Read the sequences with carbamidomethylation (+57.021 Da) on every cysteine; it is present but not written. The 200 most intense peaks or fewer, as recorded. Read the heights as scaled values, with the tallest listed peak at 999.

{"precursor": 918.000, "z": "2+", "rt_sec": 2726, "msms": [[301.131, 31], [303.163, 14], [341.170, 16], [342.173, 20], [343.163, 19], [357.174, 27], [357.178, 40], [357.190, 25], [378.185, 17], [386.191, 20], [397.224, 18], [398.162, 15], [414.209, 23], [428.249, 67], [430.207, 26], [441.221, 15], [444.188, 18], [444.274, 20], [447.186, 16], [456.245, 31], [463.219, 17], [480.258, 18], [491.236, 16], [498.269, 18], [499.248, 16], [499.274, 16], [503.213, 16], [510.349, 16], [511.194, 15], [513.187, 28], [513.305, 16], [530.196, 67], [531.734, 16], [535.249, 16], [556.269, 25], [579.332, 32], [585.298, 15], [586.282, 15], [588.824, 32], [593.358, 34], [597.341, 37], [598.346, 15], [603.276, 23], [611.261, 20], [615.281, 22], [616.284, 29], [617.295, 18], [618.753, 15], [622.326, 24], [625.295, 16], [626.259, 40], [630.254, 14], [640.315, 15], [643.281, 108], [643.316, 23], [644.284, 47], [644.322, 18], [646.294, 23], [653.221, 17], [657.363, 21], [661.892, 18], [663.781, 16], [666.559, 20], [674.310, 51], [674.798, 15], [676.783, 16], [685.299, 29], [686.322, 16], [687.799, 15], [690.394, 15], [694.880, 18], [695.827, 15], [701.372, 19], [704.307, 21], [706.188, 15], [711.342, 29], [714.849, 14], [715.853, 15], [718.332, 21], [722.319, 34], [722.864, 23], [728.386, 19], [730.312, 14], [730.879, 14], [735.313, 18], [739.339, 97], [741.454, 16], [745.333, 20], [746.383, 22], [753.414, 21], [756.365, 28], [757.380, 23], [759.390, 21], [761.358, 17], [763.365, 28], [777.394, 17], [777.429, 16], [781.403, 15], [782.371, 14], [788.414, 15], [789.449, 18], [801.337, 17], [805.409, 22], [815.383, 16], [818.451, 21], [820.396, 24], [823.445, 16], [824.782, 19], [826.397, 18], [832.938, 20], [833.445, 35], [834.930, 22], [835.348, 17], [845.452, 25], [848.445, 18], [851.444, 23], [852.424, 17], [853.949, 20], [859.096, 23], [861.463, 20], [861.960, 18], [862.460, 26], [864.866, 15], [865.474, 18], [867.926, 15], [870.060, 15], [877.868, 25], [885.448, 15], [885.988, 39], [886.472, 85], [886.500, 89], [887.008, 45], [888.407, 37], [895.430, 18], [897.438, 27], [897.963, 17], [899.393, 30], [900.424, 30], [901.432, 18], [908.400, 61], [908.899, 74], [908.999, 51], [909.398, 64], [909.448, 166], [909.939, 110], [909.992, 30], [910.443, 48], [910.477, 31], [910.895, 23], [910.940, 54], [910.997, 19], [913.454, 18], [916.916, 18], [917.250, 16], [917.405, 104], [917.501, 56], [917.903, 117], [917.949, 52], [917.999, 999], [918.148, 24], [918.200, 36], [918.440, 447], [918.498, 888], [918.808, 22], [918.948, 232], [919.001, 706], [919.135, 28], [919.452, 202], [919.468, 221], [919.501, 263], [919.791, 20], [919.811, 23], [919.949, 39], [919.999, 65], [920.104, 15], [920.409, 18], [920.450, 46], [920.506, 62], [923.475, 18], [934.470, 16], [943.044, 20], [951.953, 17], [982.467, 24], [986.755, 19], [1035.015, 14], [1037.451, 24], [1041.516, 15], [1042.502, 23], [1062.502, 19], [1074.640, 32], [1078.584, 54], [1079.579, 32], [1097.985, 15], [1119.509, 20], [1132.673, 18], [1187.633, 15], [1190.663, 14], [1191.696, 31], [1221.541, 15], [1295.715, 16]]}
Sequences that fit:
* IGADVM[+15.9949]TGPLSAIYGLLK: 0.90
PTMs: oxidation on M6
Elemental formula: C83H139N19O25S
Explained intensity: 16%
Backbone bonds with an ion: 7 of 17
Precursor neutral mass: 1833.985 Da
Order not shown by the fragments: A3-D4, T7-G8, P9-I13, Y14-K18
Identified fragments: y5 (593.358); y10 (1074.640); y16^2 (832.938); y17^2 +G (861.463); b4 (357.178); b5 +V (456.245); b6 +M[+15.9949] (603.276); b8 +TG (761.358); y15-H2O^2 (788.414); b7-H2O (686.322); a5 (428.249); precursor-H2O^2 (908.999); precursor^2 (917.999); y16^2 isotope (833.445); y17^2 isotope (861.960); y17^2 2nd isotope (862.460)
Another precursor seems to contribute: DNWNILPSLSYIGVSR, charge 2, m/z 917.48; its peaks: b4 (530.196); b5 (643.281); b6 (756.365); y10 (1078.584)

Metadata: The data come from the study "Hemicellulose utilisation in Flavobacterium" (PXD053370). In terms of species, the sample is from Flavobacterium sp. F52. Recorded for this sample: strain: DSM2064 (UW101); material: whole cells; medium: minimal A medium with xyloglucan. Proteolysis was carried out with trypsin. Note that the instrument was Orbitrap Fusion.